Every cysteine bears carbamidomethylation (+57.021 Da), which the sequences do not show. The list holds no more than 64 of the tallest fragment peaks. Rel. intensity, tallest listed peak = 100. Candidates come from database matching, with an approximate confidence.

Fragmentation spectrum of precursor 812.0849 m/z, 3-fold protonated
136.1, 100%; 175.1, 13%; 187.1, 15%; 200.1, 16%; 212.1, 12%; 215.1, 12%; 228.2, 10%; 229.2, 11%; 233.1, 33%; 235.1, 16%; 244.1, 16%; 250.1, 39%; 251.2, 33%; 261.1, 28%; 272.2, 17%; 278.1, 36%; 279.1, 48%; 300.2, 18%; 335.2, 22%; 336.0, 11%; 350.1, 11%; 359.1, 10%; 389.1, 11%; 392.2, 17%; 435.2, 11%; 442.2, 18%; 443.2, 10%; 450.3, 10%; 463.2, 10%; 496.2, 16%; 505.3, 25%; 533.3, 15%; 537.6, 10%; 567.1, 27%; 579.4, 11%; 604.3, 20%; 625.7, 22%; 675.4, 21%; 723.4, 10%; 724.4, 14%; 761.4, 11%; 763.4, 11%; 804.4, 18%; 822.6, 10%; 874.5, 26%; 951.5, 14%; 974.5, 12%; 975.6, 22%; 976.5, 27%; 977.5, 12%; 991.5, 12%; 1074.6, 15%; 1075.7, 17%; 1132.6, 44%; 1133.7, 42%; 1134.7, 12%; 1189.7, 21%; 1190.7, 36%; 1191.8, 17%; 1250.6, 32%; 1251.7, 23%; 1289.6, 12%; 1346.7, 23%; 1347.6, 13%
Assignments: 136.1 [imm(Y)]; 175.1 [y1]; 261.1 [b2-H2O]; 278.1 [b4^2+]; 279.1 [b2]; 359.1 [y3]; 442.2 [b3]; 496.2 [y4]; 567.1 [y10^2+]; 723.4 [y6]; 804.4 [y7-H2O]; 822.6 [y7]; 1074.6 [b9]; 1132.6 [y10]; 1189.7 [b10]
Peptide matches:
1. YDYLDAYVADLPNVVNLHAIR - very high, 99%
PTMs: none; Elemental formula: C112H168N28O33; Monoisotopic mass: 2433.2329 Da; Precursor mass error: +0.0 ppm; Matched intensity: 32%; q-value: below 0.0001; Protein: Phosphoglucomutase, alpha-D-glucose phosphate-specific (pgm, A0QUA6); Organism: Mycolicibacterium smegmatis; Measured neutral mass: 2433.233 Da; Order not fixed by the main ion series: Y1-D2, D5-A9, P12-V14, N16-L17, A19-I20

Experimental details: organism=Mycolicibacterium smegmatis. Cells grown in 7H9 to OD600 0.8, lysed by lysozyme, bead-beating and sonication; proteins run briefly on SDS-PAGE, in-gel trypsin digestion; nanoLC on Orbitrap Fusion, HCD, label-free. The proteins were cleaved with trypsin. Instrument = Orbitrap Fusion. Fragments were measured at unit resolution, so match them within 0.5 m/z.